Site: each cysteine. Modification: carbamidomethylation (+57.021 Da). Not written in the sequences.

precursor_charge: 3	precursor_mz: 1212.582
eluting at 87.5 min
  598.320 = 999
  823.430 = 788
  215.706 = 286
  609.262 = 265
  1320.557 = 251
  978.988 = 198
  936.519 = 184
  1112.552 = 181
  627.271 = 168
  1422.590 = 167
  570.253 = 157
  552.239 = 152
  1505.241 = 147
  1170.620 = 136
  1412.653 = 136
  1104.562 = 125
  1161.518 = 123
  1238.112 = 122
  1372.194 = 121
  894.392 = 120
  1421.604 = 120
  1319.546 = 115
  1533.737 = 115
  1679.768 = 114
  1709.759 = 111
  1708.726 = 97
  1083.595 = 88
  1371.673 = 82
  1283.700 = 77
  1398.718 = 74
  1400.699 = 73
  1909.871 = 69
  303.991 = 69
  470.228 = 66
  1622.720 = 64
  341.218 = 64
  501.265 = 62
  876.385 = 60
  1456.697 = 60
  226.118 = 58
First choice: TGDAGPAGPP(ox)GPP(ox)GPPGPP(ox)GPPSGGYDLSFLPQPPQEK
Confidence: unlikely
Assignments:
y5 598.320
y7 823.430
b8-H2O 609.262
y18++ 978.988
y8 936.519
y21++ 1112.552
b8 627.271
b7 570.253
b7-H2O 552.239
y30++ 1505.241
y10 1170.620
b17 1412.653
b14 1161.518
y24++ 1238.112
b11 894.392
y31++ 1533.737
b20 1679.768
y9 1083.595
y27++ 1371.673
y11 1283.700
y12 1398.718
b19 1622.720
y4 501.265
b11-H2O 876.385
y29++ 1456.697
int. PQ 226.118

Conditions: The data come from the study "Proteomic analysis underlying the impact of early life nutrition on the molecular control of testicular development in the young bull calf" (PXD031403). Derived from Bos taurus. Protein digestion was performed with trypsin. The instrument in this experiment was Q Exactive; ions were fragmented by HCD.